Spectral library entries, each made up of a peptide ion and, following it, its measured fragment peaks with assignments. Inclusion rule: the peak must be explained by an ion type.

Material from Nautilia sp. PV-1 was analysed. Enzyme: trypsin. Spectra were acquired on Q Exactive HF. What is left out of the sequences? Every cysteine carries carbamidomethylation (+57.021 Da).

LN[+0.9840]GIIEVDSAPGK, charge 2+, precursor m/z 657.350
129.102, 29% "y1-H2O+"
147.113, 14% "y1+"
201.123, 15% "a2+"
204.134, 14% "y2+"
229.118, 15% "b2+"
243.134, 12% "internal IE"
286.139, 91% "b3+"
301.187, 100% "y3+"
371.228, 48% "a4+"
399.221, 16% "b4+"
574.284, 11% "y6+"
673.349, 42% "y7+"
802.396, 56% "y8+"
915.475, 78% "y9+"
Match confidence: 98%